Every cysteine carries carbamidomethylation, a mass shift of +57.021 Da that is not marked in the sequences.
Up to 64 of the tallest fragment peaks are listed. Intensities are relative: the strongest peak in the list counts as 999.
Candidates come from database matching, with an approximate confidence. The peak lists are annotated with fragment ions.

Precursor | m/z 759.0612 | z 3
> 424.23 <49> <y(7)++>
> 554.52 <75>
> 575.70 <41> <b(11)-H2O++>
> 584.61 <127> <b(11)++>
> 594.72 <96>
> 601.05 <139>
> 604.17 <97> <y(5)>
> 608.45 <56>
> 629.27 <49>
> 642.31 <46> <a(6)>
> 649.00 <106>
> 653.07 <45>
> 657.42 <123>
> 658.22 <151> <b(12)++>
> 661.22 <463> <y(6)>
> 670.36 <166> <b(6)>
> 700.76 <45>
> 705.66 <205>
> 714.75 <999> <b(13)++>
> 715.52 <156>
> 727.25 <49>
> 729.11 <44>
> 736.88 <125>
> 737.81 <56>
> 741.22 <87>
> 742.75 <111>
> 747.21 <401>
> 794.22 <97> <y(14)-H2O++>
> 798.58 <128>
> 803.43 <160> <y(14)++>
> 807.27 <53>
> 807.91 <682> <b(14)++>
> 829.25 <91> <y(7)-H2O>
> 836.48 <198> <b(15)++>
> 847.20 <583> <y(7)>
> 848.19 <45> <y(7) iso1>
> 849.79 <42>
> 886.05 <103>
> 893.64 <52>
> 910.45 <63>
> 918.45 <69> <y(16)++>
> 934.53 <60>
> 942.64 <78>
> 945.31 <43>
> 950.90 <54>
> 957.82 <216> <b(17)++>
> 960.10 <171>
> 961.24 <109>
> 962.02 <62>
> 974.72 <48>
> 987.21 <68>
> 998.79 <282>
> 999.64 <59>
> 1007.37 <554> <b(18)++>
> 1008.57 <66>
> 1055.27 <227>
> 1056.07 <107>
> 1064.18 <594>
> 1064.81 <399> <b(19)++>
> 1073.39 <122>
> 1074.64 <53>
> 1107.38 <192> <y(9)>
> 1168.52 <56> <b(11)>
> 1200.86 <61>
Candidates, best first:
* KVVITEPGNTEFLWGDQVDK 0.99
Chemical formula: C103H159N25O33; Mass error: +3.8 ppm; Share of listed intensity explained: 54%; Protein: DNA-directed RNA polymerase subunit beta' (rpoC, B2UQY1); Location: 1254-1273; Protein's organism: Akkermansia muciniphila; Neutral mass: 2274.162 Da

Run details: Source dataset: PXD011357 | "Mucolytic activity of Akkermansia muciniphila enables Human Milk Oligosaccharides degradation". The sample was obtained from Akkermansia muciniphila ATCC BAA-835. The study asks whether Akkermansia muciniphila can grow on human milk and degrade human milk oligosaccharides using its mucin-degrading enzymes. Label-free proteomics compared cells grown in basal medium with purified mucin (15 h) against cells grown with 10% human milk (48 h), with 4 biological replicates each and each gel lane cut into three slices. Experimental condition: strain: Muc T (ATCC BAA-835); material: cells; genotype: wild type; medium: basal medium with 0.5% purified mucin; time: 15 h. Proteolytic enzyme: trypsin. Instrument: LTQ Orbitrap, CID. Low-resolution MS/MS; allow 0.5 m/z on fragment masses.